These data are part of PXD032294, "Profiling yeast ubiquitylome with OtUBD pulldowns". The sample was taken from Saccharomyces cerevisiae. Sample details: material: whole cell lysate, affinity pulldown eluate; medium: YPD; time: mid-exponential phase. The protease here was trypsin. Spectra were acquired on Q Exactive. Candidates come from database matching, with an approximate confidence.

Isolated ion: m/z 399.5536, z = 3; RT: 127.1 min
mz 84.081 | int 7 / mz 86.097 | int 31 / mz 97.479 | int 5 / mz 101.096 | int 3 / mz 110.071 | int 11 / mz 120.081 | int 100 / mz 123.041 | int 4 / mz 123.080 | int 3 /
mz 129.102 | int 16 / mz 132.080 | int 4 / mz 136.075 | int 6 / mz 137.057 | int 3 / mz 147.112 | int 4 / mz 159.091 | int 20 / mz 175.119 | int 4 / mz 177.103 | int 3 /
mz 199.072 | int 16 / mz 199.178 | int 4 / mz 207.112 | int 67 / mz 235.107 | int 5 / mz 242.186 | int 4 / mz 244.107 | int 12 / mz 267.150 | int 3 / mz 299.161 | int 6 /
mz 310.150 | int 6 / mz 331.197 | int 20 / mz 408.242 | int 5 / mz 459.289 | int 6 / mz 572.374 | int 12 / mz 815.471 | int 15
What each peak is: 147.112 y1, 331.197 y3, 459.289 y4, 572.374 y5, 815.471 y7, 408.242 y7++, 235.107 b2, 129.102 y1-H2O, 207.112 a2, 242.186 LK internal, 244.107 GW internal, 84.081 immonium K-NH3, 86.097 immonium L/I, 120.081 immonium F, 159.091 immonium W
First choice: SFFGWLKPSK
Probability: 0.99
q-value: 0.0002
Taxon: Saccharomyces cerevisiae
Precursor neutral mass: 1195.639 Da
Order not shown by the fragments: S1-F2, G4-W5, P8-S9